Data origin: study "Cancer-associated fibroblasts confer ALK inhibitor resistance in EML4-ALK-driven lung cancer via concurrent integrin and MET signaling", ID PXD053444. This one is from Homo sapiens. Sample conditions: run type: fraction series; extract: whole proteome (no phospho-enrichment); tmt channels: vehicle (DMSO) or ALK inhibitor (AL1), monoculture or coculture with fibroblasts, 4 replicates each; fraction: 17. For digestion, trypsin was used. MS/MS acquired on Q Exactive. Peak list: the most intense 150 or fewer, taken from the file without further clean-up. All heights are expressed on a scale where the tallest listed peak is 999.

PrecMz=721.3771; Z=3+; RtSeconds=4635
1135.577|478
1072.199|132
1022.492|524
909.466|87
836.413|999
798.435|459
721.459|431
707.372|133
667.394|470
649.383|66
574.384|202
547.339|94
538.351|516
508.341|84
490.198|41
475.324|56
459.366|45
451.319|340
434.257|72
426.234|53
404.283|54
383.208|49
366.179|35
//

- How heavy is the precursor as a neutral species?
  M = (m/z − 1.00728) × 3 = 2161.109 Da.

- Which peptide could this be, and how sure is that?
  (+304.21)-ELC(+57.02)EWLTQMESK(+304.21)
P(correct): 0.99

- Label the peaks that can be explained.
  836.413 b4, 1022.492 b5, 538.351 y2, 1135.577 b6, 667.394 y3, 798.435 y4, 451.319 y1, 707.372 b3, 547.339 b2, 909.466 y5-NH3, 434.257 b1, 649.383 y3-H2O, 490.198 int(TQME)

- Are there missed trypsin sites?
  There are none.